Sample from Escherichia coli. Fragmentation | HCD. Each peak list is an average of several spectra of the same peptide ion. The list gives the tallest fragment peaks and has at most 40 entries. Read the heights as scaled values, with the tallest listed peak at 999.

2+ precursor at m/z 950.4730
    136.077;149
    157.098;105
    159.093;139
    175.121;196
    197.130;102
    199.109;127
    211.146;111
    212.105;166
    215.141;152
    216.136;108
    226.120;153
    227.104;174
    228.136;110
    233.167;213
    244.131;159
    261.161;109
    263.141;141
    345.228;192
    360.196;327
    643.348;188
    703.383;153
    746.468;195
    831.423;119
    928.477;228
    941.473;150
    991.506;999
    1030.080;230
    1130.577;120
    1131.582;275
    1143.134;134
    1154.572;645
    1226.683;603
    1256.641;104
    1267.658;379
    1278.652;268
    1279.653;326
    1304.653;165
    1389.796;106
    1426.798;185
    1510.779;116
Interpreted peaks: 136.077: immonium Y, 159.093: immonium W, 175.121: y1, 345.228: y3, 941.473: parent-H2O^2, 991.506: y8, 1154.572: y9, 1267.658: y10, 1510.779: y12
Best candidate: (carb)-AFQDKLYPFTWDAVR
Conf.: 85%
Competing matches: AFQDK(carb)LYPFTWDAVR (5%)
The peaks do not settle the modification site.
Modified residues: carbamylation on the N-terminus; Formula: C90H126N22O24; Explained intensity: 34%; Bonds covered: 6 of 14; Species: Escherichia coli